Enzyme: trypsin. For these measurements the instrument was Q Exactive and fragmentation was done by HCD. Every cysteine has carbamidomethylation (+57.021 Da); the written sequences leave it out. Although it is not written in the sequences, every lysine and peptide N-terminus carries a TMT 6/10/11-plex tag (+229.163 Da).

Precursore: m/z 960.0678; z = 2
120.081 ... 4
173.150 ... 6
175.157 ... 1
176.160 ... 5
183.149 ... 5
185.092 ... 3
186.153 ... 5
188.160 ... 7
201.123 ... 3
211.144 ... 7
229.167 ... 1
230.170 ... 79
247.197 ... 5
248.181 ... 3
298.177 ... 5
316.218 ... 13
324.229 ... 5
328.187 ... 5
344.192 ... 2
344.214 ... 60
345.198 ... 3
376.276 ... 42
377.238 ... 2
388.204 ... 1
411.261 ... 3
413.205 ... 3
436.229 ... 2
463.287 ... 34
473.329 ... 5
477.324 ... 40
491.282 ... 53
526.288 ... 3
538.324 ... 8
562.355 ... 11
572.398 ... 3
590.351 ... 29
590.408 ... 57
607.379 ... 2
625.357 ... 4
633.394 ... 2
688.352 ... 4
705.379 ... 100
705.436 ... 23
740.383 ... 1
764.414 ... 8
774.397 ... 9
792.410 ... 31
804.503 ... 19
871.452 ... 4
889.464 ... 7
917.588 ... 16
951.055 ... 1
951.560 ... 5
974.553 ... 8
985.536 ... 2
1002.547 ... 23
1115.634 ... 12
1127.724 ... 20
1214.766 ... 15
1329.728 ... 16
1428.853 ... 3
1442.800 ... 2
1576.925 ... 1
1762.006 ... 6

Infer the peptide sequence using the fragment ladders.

The precursor ion at m/z 960.0678 carries charge 2+, so its neutral mass is 1918.121 Da.

y ions read from the C-terminal end; the starting point is water plus a proton (19.018):
y1 376.276: +357.258 = K(+229.16)
y2 477.324: +101.048 = T
y3 590.408: +113.084 = L/I
y4 705.436: +115.028 = D
y5 804.503: +99.067 = V
y6 917.588: +113.085 = L/I
y8 1127.724: +210.136 = possibly L/I + P (order not shown)
y9 1214.766: +87.042 = S
y11 1428.853: +214.087 = possibly D + V (order not shown)
From the last y ion to the whole peptide (MH+): 490.28 = possibly F + N, after taking off the terminal +229.16 (order not shown)

b series, read from the N-terminus, starting from a proton (1.007):
b1 344.214: +343.207 = N with the terminal +229.16
b2 491.282: +147.068 = F
b3 590.351: +99.069 = V
b4 705.379: +115.028 = D
b5 792.410: +87.031 = S
b6 889.464: +97.054 = P
b7 1002.547: +113.083 = L/I
b8 1115.634: +113.087 = L/I
b10 1329.728: +214.094 = possibly D + V (order not shown)
b11 1442.800: +113.072 = L/I
From the last b ion to the whole peptide (MH+ - H2O): 458.32 = possibly K(+229.16) + T (order not shown)

matched_peptide = NFVDSPIIVDITK; calculated_mass = 1918.118 Da. These steps cannot tell L from I.

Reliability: secure, 99%
Explained peaks: b4 (705.379); cleaved tag (230.170); b1 (344.214); y3 (590.408); b2 (491.282); y1 (376.276); y2 (477.324); a2 (463.287); b5 (792.410); b3 (590.351); y4 (705.436); b7 (1002.547); y8 (1127.724); y5 (804.503); b10 (1329.728); y6 (917.588); y9 (1214.766); a1 (316.218); b8 (1115.634); a3 (562.355); b5-H2O (774.397); a7 (974.553); a5 (764.414); int. PIIVD (538.324); int. PI (211.144); b6 (889.464); int. PII (324.229); parent-NH3++ (951.560); int. PI-CO (183.149); int. IVD (328.187); int. SPI (298.177); b6-H2O (871.452); b4-NH3 (688.352); imm F (120.081); int. DSPI (413.205); y11 (1428.853); int. SPII (411.261); int. SP (185.092); y3-H2O (572.398); b11 (1442.800); parent-H2O++ (951.055)